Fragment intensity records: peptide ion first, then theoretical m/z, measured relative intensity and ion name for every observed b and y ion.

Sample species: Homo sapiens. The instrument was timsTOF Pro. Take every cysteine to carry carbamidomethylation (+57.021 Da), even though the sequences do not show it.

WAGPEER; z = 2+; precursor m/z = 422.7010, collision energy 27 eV
> 304.162:233 y2
> 315.145:581 b3
> 433.204:250 y3
> 530.257:250 y4
> 587.278:861 y5
> 658.315:999 y6

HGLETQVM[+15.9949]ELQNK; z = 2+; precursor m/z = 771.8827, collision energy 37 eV
> 195.088:770 b2
> 437.214:644 b4
> 538.262:325 b5
> 631.341:331 y5
> 666.321:253 b6
> 765.389:999 b7
> 877.445:698 y7
> 912.424:271 b8
> 1005.503:457 y8
> 1041.467:608 b9
> 1282.610:265 b11

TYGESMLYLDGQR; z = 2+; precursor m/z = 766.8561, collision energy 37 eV
> 265.118:617 b2
> 360.199:970 y3
> 451.182:705 b4
> 475.226:867 y4
> 588.310:610 y5
> 751.373:426 y6
> 782.339:757 b7
> 864.457:360 y7
> 995.498:375 y8
> 1173.513:720 b10
> 1211.573:264 y10
> 1268.594:999 y11

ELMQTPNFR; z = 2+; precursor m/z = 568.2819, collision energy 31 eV
> 322.187:775 y2
> 533.283:999 y4
> 634.331:935 y5
> 762.389:975 y6
> 893.430:863 y7

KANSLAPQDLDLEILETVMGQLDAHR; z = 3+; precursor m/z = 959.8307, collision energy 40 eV
> 383.215:362 y3
> 514.298:497 b5
> 577.296:449 b11++
> 585.336:270 b6
> 611.326:444 y5
> 698.359:400 b13++
> 739.385:714 y6
> 754.901:463 b14++
> 796.406:999 y7
> 810.447:265 b8
> 811.443:285 b15++
> 875.965:309 b16++
> 925.474:222 b9
> 926.489:565 b17++
> 927.447:391 y8
> 977.009:439 y17++
> 1026.515:145 y9
> 1098.552:454 y19++
> 1127.563:304 y10
> 1153.585:48 b11
> 1182.597:589 y21++
> 1256.605:256 y11
> 1395.711:232 b13
> 1482.773:212 y13
> 1508.796:391 b14

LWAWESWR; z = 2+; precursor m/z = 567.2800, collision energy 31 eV
> 300.171:471 b2
> 448.230:255 y3
> 577.273:687 y4
> 763.352:337 y5
> 834.389:999 y6
> 1020.469:234 y7

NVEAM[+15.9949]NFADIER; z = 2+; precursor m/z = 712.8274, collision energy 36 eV
> 417.246:513 y3
> 532.273:205 y4
> 561.234:319 b5
> 603.310:767 y5
> 675.277:659 b6
> 750.378:130 y6
> 864.421:783 y7
> 893.382:367 b8
> 1011.456:999 y8
> 1082.494:486 y9
> 1211.536:616 y10